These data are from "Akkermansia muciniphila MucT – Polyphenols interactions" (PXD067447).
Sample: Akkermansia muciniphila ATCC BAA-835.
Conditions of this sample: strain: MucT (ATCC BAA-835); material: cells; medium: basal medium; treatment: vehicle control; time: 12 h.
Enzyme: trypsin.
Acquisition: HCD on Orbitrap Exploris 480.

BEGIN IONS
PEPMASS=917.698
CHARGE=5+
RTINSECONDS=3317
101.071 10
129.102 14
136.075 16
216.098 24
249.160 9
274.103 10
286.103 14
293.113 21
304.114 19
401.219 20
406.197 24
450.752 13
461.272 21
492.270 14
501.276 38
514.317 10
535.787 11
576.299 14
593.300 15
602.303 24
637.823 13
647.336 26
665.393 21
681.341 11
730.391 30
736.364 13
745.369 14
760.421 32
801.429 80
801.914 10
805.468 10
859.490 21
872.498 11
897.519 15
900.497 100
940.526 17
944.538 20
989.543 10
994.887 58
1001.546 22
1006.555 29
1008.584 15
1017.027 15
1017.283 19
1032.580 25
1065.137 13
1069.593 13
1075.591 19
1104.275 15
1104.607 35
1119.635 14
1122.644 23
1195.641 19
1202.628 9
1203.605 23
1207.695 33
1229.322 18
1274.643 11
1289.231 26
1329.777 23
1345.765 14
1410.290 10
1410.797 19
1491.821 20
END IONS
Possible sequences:
1) LRMLTDAVTSDASQIYELYGIDIKPKWFPLLFVLADGKEK: secure, 99%
PTMs: none
Formula: C214H335N49O60S
Calculated monoisotopic mass: 4583.4390 Da
Backbone bonds with an ion: 26 of 39
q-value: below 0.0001
Source protein: Transcriptional regulator, MarR family with acetyltransferase activity (Amuc_0834, B2UQD2)
Protein's organism: Akkermansia muciniphila
Order not fixed by the main ion series: L1-L4, T5-D6, S10-D11, G20-I21, P25-F28, P29-L30, G37-K40
Assignments:
m/z 101.071: Q immonium
m/z 129.102: y1-H2O
m/z 136.075: Y immonium
m/z 216.098: int(SQ)
m/z 274.103: int(SDA)
m/z 286.103: int(TSD-H2O)
m/z 293.113: int(YE)
m/z 304.114: int(TSD)
m/z 401.219: b7²⁺
m/z 406.197: int(IYE)
m/z 450.752: b8²⁺
m/z 461.272: y4
m/z 492.270: b9-H2O²⁺
m/z 501.276: b9²⁺
m/z 514.317: b4
m/z 535.787: b10-H2O²⁺
m/z 576.299: y5
m/z 593.300: b11-H2O²⁺
m/z 602.303: b11²⁺
m/z 637.823: b12²⁺
m/z 647.336: y6
m/z 665.393: y12²⁺
m/z 681.341: b13²⁺
m/z 730.391: b6
m/z 736.364: b14-H2O²⁺
m/z 745.369: b14²⁺
m/z 760.421: y7
m/z 801.429: b7
m/z 801.914: b15²⁺
m/z 805.468: y21³⁺
m/z 859.490: y8
m/z 872.498: a8
m/z 897.519: y23³⁺
m/z 900.497: b8
m/z 940.526: y24³⁺
m/z 944.538: y16²⁺
m/z 994.887: y25³⁺
m/z 1001.546: b9
m/z 1006.555: y9
m/z 1008.584: y17²⁺
m/z 1032.580: y26³⁺
m/z 1065.137: y18²⁺
m/z 1104.275: y28³⁺
m/z 1104.607: y28³⁺ 13C
m/z 1119.635: y10
m/z 1122.644: y19²⁺
m/z 1203.605: b11
m/z 1207.695: y21²⁺
m/z 1274.643: b12
m/z 1289.231: y22²⁺
m/z 1329.777: y12
m/z 1345.765: y23²⁺
m/z 1410.290: y24²⁺
m/z 1410.797: y24²⁺ 13C
m/z 1491.821: y25²⁺